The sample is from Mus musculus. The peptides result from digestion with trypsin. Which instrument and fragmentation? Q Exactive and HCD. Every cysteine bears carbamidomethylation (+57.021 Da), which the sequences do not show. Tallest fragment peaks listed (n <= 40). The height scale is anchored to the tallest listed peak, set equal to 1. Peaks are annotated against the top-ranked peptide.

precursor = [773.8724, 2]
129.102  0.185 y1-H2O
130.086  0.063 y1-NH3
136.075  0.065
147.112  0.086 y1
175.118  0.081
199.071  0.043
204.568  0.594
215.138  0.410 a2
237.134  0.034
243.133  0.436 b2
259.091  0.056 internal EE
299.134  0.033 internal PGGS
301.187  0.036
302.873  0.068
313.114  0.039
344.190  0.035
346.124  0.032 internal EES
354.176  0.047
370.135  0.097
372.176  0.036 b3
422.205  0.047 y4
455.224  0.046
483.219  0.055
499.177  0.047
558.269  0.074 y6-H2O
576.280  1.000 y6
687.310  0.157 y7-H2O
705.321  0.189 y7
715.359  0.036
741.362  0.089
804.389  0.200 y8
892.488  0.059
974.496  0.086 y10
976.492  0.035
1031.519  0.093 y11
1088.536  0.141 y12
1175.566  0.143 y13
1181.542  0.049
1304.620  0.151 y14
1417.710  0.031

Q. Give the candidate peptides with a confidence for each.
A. LEESGGGLVQ[Deamidated]PGGSMK (confidence 0.90); or IEESGGGLVQ[Deamidated]PGGSMK (confidence 0.10)

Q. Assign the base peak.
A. Identity of m/z 576.280: y6 - the last 6 residues (PGGSMK), charge 1+.

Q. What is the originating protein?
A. Ig heavy chain V-III region A4 (P01796), residues 4 to 19; the same sequence is also encoded elsewhere (other genes: 11).

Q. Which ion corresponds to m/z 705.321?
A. The annotation at m/z 705.321 is y7, which stands for the last 7 residues (QPGGSMK), charge 1+.

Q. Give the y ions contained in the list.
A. y1, y4, y6, y7, y8, y10, y11, y12, y13 and y14.